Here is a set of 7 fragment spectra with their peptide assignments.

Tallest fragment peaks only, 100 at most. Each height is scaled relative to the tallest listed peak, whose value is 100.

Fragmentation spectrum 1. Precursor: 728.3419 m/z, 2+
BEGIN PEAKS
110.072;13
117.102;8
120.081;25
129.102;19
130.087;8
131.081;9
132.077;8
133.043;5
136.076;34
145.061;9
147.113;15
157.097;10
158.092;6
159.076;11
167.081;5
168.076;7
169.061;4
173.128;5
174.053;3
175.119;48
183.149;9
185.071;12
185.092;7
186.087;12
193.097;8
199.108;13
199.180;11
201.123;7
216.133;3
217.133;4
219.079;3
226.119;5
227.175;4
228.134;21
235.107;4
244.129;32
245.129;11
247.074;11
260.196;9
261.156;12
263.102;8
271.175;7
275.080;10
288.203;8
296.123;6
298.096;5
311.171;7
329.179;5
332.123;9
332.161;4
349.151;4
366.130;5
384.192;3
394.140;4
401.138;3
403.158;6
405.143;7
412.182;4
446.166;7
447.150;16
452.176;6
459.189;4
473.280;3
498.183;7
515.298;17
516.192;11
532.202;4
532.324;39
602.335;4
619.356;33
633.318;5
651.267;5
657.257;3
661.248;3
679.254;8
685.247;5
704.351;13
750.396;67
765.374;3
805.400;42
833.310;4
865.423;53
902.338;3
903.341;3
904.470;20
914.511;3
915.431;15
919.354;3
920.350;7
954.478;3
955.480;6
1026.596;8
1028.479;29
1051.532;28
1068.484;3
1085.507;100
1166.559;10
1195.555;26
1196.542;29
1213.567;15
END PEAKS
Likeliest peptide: SAMDFVTAC[+57.0215]ANIR (99%)
Modified residues: carbamidomethylation on C9
Calculated monoisotopic mass: 1454.6646 Da
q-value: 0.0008
Precursor neutral mass: 1454.669 Da
Residues whose order the peaks leave open: S1-A2, A10-N11
Explained peaks: 175.119: y1, 288.203: y2, 473.280: y4, 633.318: y5, 704.351: y6, 805.400: y7, 904.470: y8, 1051.532: y9, 1166.559: y10, 159.076: b2, 405.143: b4, 158.092: y1-NH3, 271.175: y2-NH3, 131.081: a2, 120.081: Imm-F, 133.043: Imm-C(cam)

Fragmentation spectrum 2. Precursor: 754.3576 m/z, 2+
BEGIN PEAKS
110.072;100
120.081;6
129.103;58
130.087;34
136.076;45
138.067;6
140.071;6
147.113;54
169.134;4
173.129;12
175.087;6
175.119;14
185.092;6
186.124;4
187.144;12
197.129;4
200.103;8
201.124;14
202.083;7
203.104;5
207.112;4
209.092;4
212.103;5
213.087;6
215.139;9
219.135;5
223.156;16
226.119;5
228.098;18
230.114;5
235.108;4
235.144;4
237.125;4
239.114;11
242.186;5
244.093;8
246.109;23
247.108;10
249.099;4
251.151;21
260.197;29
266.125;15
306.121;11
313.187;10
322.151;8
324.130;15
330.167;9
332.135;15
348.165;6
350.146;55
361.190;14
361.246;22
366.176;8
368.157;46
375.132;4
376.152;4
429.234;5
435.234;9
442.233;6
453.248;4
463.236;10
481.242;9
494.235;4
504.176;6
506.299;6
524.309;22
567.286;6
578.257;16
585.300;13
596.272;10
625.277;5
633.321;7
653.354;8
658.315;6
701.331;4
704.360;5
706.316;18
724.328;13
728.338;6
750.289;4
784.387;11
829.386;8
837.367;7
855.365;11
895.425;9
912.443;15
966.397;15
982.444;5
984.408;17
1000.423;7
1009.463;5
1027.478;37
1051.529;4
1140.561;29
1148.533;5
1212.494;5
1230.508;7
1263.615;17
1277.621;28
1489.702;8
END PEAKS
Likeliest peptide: ETHLDQMEYTLK (99%)
Modified residues: none
Calculated monoisotopic mass: 1506.7024 Da
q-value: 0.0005
Precursor neutral mass: 1506.701 Da
Residues whose order the peaks leave open: E1-T2
Explained peaks: 147.113: y1, 260.197: y2, 361.246: y3, 524.309: y4, 653.354: y5, 784.387: y6, 912.443: y7, 1027.478: y8, 1140.561: y9, 1277.621: y10, 368.157: b3, 481.242: b4, 596.272: b5, 724.328: b6, 855.365: b7, 984.408: b8, 129.103: y1-H2O, 130.087: y1-NH3, 242.186: y2-H2O, 506.299: y4-H2O, 895.425: y7-NH3, 1009.463: y8-H2O, 213.087: b2-H2O, 350.146: b3-H2O, 578.257: b5-H2O, 706.316: b6-H2O, 966.397: b8-H2O, 1230.508: b10-H2O, 203.104: a2, 453.248: a4, 187.144: internal-TL-CO, 197.129: internal-TL-H2O, 215.139: internal-TL, 223.156: internal-HL-CO, 239.114: internal-TH, 244.093: internal-DQ, 251.151: internal-HL, 366.176: internal-HLD, 375.132: internal-DQM, 494.235: internal-HLDQ, 504.176: internal-DQME, 110.072: Imm-H, 136.076: Imm-Y

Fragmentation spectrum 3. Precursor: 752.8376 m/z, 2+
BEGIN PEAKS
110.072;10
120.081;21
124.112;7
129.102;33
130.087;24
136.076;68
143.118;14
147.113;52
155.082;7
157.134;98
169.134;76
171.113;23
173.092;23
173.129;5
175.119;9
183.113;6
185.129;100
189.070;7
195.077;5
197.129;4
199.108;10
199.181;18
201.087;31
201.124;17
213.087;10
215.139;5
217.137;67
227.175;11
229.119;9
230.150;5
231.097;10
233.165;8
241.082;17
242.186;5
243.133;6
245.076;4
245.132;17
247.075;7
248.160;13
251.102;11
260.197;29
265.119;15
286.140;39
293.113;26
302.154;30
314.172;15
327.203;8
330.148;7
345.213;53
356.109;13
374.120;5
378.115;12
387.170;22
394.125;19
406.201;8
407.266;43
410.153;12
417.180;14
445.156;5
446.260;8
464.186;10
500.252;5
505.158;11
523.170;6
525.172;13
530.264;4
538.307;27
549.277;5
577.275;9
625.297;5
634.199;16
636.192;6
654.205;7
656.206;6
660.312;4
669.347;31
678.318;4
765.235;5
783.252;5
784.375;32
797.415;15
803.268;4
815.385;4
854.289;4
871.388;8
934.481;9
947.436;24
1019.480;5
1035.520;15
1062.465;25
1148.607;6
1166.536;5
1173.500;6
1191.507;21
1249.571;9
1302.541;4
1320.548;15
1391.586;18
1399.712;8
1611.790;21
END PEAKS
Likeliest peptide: IAEEDYDMMFLK (99%)
Modified residues: none
Calculated monoisotopic mass: 1503.6626 Da
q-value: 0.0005
Precursor neutral mass: 1503.661 Da
Residues whose order the peaks leave open: none
Explained peaks: 147.113: y1, 260.197: y2, 407.266: y3, 538.307: y4, 669.347: y5, 784.375: y6, 947.436: y7, 1062.465: y8, 1191.507: y9, 1320.548: y10, 1391.586: y11, 185.129: b2, 314.172: b3, 129.102: y1-H2O, 130.087: y1-NH3, 242.186: y2-H2O, 1173.500: y9-H2O, 1302.541: y10-H2O, 157.134: a2, 356.109: internal-EED-H2O, 374.120: internal-EED, 378.115: internal-DMM, 394.125: internal-DYD, 445.156: internal-AEED, 523.170: internal-EDYD, 120.081: Imm-F, 136.076: Imm-Y

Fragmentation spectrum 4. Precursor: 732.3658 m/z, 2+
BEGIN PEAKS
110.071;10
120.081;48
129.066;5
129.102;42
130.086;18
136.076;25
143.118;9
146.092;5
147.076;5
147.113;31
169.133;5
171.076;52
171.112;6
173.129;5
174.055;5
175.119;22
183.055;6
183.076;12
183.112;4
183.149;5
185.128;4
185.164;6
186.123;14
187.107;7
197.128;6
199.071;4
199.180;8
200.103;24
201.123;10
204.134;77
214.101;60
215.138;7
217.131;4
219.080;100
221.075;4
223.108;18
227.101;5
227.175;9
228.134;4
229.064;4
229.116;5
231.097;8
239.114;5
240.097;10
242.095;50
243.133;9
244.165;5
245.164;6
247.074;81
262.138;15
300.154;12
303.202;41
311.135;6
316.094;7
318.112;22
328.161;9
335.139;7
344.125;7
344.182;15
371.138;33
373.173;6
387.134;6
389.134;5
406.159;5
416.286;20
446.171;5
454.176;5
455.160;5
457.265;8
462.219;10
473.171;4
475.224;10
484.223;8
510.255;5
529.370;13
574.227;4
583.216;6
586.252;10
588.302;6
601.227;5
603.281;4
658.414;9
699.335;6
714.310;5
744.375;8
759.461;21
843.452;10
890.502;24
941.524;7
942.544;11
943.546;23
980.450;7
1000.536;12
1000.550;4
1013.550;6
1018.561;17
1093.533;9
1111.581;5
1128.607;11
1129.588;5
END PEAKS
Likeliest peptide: DMAQQMTELLVGK (99%)
Modified residues: none
Calculated monoisotopic mass: 1462.7160 Da
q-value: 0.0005
Precursor neutral mass: 1462.717 Da
Residues whose order the peaks leave open: D1-M2
Explained peaks: 147.113: y1, 204.134: y2, 303.202: y3, 416.286: y4, 529.370: y5, 658.414: y6, 759.461: y7, 890.502: y8, 1018.561: y9, 247.074: b2, 318.112: b3, 446.171: b4, 574.227: b5, 129.102: y1-H2O, 130.086: y1-NH3, 186.123: y2-H2O, 187.107: y2-NH3, 1000.550: y9-H2O, 1128.607: y10-H2O, 1129.588: y10-NH3, 229.064: b2-H2O, 219.080: a2, 328.161: internal-AQQ, 344.182: internal-TEL, 457.265: internal-TELL, 475.224: internal-MTEL

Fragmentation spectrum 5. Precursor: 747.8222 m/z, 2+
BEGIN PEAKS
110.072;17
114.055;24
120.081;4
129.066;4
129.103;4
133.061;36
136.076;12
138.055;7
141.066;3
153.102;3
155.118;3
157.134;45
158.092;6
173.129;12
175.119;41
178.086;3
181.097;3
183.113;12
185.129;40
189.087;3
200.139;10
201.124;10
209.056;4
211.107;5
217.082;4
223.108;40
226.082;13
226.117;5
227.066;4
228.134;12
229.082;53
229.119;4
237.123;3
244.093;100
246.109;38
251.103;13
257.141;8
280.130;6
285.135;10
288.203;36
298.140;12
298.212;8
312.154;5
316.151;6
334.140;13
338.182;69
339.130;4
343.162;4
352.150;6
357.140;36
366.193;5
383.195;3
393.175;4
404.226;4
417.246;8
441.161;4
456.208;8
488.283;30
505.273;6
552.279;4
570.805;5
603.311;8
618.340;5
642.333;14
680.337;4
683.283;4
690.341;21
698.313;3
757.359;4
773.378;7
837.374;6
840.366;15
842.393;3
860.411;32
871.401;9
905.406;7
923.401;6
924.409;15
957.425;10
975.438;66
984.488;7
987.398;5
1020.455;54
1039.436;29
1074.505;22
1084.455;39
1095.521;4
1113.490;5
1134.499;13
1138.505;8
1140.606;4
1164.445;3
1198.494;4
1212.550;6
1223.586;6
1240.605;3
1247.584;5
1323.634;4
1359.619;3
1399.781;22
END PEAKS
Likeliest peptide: [+42.0106]-ADQVDSM[+15.9949]SDAELR (99%)
Modified residues: acetylation on the N-terminus and oxidation on M7
Calculated monoisotopic mass: 1493.6304 Da
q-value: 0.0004
Precursor neutral mass: 1493.630 Da
Residues whose order the peaks leave open: none
Explained peaks: 175.119: y1, 288.203: y2, 417.246: y3, 488.283: y4, 603.311: y5, 690.341: y6, 837.374: y7, 924.409: y8, 1039.436: y9, 1138.505: y10, 114.055: b1, 229.082: b2, 357.140: b3, 456.208: b4, 158.092: y1-NH3, 773.378: y7-CH4SO, 860.411: y8-CH4SO, 975.438: y9-CH4SO, 1074.505: y10-CH4SO, 339.130: b3-H2O, 343.162: internal-DQV

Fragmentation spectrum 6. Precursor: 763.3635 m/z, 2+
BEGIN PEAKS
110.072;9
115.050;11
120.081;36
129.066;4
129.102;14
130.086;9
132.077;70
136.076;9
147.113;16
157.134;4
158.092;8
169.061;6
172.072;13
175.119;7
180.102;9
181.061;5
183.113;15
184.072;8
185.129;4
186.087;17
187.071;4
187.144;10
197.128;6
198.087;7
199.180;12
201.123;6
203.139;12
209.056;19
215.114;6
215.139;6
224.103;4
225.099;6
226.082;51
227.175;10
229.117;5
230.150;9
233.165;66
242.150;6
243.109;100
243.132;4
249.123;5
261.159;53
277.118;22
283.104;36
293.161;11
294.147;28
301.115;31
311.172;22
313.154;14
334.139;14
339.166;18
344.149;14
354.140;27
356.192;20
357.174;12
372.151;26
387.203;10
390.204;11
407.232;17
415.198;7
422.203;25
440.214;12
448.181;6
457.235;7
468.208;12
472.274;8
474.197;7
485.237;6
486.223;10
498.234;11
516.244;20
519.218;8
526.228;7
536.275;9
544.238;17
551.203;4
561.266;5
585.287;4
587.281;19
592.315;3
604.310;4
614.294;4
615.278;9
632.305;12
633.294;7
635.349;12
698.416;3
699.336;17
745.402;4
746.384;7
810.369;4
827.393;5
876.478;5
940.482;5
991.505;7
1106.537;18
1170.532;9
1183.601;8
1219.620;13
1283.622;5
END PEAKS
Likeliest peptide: NQIDDLQYELM[+15.9949]K (99%)
Modified residues: oxidation on M11
Calculated monoisotopic mass: 1524.7130 Da
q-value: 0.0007
Precursor neutral mass: 1524.712 Da
Residues whose order the peaks leave open: N1-Q2
Explained peaks: 147.113: y1, 294.147: y2, 407.232: y3, 536.275: y4, 940.482: y7, 1170.532: y9, 1283.622: y10, 243.109: b2, 356.192: b3, 699.336: b6, 827.393: b7, 129.102: y1-H2O, 130.086: y1-NH3, 230.150: y2-CH4SO, 277.118: y2-NH3, 390.204: y3-NH3, 472.274: y4-CH4SO, 876.478: y7-CH4SO, 991.505: y8-CH4SO, 1106.537: y9-CH4SO, 1219.620: y10-CH4SO, 225.099: b2-H2O, 226.082: b2-NH3, 339.166: b3-NH3, 810.369: b7-NH3, 215.114: a2, 357.174: internal-QID, 136.076: Imm-Y

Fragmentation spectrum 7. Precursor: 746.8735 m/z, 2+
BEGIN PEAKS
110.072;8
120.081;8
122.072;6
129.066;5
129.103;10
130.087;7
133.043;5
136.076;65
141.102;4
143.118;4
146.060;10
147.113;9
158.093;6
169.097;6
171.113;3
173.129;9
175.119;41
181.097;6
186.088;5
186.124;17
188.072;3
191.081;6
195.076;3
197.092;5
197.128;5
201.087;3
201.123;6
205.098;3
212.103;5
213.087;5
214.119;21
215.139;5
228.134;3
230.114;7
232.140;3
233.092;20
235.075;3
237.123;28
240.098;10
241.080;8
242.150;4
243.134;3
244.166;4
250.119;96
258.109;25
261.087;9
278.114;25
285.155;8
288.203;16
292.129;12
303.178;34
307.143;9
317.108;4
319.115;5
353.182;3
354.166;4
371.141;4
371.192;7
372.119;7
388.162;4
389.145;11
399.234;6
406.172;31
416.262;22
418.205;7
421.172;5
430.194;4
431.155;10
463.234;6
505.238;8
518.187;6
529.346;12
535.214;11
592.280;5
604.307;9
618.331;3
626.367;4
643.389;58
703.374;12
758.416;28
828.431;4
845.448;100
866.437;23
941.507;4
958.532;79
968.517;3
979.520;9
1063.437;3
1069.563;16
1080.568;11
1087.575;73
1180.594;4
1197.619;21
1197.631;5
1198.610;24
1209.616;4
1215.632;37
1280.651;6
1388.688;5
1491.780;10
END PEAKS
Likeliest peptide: NYQELSDNIQLR (99%)
Modified residues: none
Calculated monoisotopic mass: 1491.7318 Da
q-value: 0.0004
Precursor neutral mass: 1491.732 Da
Residues whose order the peaks leave open: N1-Y2
Explained peaks: 175.119: y1, 288.203: y2, 416.262: y3, 529.346: y4, 643.389: y5, 758.416: y6, 845.448: y7, 958.532: y8, 1087.575: y9, 1215.632: y10, 278.114: b2, 406.172: b3, 535.214: b4, 158.093: y1-NH3, 399.234: y3-NH3, 626.367: y5-NH3, 941.507: y8-NH3, 1069.563: y9-H2O, 1197.619: y10-H2O, 1198.610: y10-NH3, 261.087: b2-NH3, 388.162: b3-H2O, 389.145: b3-NH3, 518.187: b4-NH3, 250.119: a2, 173.129: internal-LS-CO, 201.123: internal-LS, 215.139: internal-EL-CO, 228.134: internal-NI, 230.114: internal-QE-CO, 240.098: internal-QE-H2O, 242.150: internal-IQ, 243.134: internal-EL, 258.109: internal-QE, 292.129: internal-YQ, 317.108: internal-SDN, 353.182: internal-QEL-H2O, 371.192: internal-QEL, 421.172: internal-YQE, 430.194: internal-LSDN, 136.076: Imm-Y

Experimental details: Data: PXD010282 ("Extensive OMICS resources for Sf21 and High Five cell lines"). The study covers Spodoptera frugiperda and Trichoplusia ni. Proteins were cut into peptides with trypsin. Processing: isotope clusters collapsed and converted to charge 1; other peaks left as measured.